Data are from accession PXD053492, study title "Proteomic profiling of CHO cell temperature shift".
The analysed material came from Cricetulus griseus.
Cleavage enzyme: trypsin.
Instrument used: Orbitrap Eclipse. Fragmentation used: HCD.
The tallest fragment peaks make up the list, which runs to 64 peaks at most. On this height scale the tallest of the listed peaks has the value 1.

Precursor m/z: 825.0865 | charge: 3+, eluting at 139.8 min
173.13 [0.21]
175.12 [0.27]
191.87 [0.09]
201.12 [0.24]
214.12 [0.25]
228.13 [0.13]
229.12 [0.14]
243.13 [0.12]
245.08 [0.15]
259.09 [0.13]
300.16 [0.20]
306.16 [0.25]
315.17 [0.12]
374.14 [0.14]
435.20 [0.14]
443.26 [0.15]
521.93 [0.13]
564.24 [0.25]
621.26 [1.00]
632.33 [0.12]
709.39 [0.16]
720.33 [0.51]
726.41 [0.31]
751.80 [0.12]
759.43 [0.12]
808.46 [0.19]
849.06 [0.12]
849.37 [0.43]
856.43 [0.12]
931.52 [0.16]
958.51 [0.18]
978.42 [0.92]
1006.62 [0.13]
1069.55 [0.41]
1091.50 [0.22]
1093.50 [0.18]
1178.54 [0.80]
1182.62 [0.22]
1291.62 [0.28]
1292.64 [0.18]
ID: VNINTALVEDIISLEEVGEEMR, 99%
PTMs: none
Error: -1.7 ppm
Intensity explained: 75%
Precursor neutral mass: 2472.238 Da
Interpreted peaks:
173.13 [0.21] [int(IS-CO)]
175.12 [0.27] [y1]
191.87 [0.09] [none]
201.12 [0.24] [int(IS)]
214.12 [0.25] [b2]
228.13 [0.13] [int(NI)]
229.12 [0.14] [int(VE)]
243.13 [0.12] [none]
245.08 [0.15] [none]
259.09 [0.13] [int(EE)]
300.16 [0.20] [none]
306.16 [0.25] [y2]
315.17 [0.12] [none]
374.14 [0.14] [none]
435.20 [0.14] [y3]
443.26 [0.15] [none]
521.93 [0.13] [none]
564.24 [0.25] [y4]
621.26 [1.00] [y5]
632.33 [0.12] [none]
709.39 [0.16] [b7-NH3]
720.33 [0.51] [y6]
726.41 [0.31] [b7]
751.80 [0.12] [none]
759.43 [0.12] [none]
808.46 [0.19] [b8-NH3]
849.06 [0.12] [none]
849.37 [0.43] [y7]
856.43 [0.12] [none]
931.52 [0.16] [none]
958.51 [0.18] [none]
978.42 [0.92] [y8]
1006.62 [0.13] [none]
1069.55 [0.41] [b10]
1091.50 [0.22] [y9]
1093.50 [0.18] [none]
1178.54 [0.80] [y10]
1182.62 [0.22] [b11]
1291.62 [0.28] [y11]
1292.64 [0.18] [none]